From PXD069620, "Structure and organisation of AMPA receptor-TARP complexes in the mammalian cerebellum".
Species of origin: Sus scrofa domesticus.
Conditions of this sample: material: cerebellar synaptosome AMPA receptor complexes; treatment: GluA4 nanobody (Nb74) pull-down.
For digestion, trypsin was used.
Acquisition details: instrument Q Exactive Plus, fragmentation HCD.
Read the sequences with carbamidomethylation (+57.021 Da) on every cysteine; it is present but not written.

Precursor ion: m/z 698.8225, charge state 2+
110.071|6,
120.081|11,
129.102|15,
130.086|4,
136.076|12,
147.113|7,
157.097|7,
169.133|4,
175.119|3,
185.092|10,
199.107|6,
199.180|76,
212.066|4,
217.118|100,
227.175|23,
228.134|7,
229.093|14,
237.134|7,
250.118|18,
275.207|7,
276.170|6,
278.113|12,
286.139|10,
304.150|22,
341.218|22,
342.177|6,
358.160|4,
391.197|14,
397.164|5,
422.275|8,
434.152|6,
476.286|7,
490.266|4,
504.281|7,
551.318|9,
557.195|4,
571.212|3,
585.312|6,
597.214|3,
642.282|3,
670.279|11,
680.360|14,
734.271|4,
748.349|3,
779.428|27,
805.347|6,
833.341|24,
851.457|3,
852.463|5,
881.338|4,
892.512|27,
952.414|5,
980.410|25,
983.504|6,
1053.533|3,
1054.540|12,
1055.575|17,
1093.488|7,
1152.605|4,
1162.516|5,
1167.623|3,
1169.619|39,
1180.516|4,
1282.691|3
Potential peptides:
#1 VHCCLYFISPT	99%
Share of listed intensity explained: 37% | Cleavages seen: 8 of 10 | Neutral mass: 1395.630 Da | Specificity: one end was not made by the enzyme
Assigned peaks: 217.118 is y2, 980.410 is b7, 833.341 is b6, 304.150 is y3, 136.076 is imm(Y), 120.081 is imm(F), 670.279 is b5, 286.139 is y3-H2O, 237.134 is b2, 1093.488 is b8, 434.152 is internal CCL, 199.107 is y2-H2O, 110.071 is imm(H), 805.347 is a6, 952.414 is a7, 1162.516 is b9-H2O, 397.164 is b3, 1180.516 is b9, 557.195 is b4, 642.282 is a5, 571.212 is internal HCCL, 597.214 is internal CCLY